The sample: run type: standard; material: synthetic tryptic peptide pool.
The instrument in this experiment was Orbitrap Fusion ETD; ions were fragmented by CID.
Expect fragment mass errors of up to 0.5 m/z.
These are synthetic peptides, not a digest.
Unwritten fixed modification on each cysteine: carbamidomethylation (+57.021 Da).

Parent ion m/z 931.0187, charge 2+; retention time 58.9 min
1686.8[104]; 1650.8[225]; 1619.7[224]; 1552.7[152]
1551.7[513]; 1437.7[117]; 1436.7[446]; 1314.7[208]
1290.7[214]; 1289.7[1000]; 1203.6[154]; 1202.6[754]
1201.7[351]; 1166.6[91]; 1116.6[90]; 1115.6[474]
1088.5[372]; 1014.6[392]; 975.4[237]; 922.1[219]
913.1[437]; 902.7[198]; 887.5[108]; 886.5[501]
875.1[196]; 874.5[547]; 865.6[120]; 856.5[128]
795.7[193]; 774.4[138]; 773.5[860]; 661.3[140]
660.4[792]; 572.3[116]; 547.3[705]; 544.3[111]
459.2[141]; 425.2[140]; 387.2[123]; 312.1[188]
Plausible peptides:
- IPVDFSSTQILLCLVR	firm
Monoisotopic mass: 1860.0179 Da | Error: +2.7 ppm | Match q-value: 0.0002 | Order not fixed by the main ion series: L14-V15
Explained peaks:
- y3, 387.2
- y4, 547.3
- y5, 660.4
- y6, 773.5
- y7, 886.5
- y8, 1014.6
- y9, 1115.6
- y10, 1202.6
- y11, 1289.7
- y12, 1436.7
- y13, 1551.7
- y14, 1650.8
- y15^2+, 874.5
- b4, 425.2
- b5, 572.3
- b9, 975.4
- b10, 1088.5
- b11, 1201.7
- b12, 1314.7
- b15, 1686.8
- y15-H2O^2+, 865.6
- a5, 544.3
- parent-H2O^2+, 922.1
- y5 isotope, 661.3
- y6 isotope, 774.4
- y7 isotope, 887.5
- y9 isotope, 1116.6
- y10 isotope, 1203.6
- y11 isotope, 1290.7
- y12 isotope, 1437.7
- y13 isotope, 1552.7